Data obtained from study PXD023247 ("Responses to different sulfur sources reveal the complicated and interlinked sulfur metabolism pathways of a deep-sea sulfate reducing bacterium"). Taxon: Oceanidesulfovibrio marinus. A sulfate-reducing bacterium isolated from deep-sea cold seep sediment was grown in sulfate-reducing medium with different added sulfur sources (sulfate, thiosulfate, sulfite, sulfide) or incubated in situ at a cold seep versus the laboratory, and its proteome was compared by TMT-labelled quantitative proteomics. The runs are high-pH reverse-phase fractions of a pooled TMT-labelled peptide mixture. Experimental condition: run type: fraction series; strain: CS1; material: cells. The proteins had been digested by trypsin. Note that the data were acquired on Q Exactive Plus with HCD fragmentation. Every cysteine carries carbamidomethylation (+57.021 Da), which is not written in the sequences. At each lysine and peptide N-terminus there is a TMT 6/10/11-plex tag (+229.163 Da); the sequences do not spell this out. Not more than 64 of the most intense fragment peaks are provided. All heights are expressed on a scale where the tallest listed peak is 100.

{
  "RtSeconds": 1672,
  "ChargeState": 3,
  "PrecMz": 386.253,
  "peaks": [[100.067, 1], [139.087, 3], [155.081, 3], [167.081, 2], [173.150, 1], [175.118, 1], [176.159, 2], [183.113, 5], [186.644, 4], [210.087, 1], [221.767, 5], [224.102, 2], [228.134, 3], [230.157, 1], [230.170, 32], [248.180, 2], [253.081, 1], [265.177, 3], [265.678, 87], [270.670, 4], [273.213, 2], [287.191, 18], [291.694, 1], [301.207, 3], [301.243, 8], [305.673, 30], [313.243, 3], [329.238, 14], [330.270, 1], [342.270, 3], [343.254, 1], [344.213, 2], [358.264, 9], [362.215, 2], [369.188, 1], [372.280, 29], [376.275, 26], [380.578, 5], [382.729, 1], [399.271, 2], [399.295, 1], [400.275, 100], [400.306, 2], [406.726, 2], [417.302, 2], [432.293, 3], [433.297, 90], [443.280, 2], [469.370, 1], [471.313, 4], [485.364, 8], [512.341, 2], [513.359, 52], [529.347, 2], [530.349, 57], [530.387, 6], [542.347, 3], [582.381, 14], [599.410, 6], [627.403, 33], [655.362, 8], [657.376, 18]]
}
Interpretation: GILNPGK
Match confidence: moderate
Alternatives: GLLNPGK [very low]
Mass alone cannot separate the I and L versions.
Observed mass: 1155.737 Da
Peak identities, taking the likeliest candidate: 376.275 is y1 | 433.297 is y2 | 530.349 is y3 | 265.678 is y3++ | 287.191 is b1 | 400.275 is b2 | 513.359 is b3 | 627.403 is b4 | 358.264 is y1-H2O | 512.341 is y3-H2O | 372.280 is a2 | 485.364 is a3 | 599.410 is a4 | 380.578 is p-NH3+++ | 155.081 is int PG | 228.134 is int LN | 230.170 is cleaved tag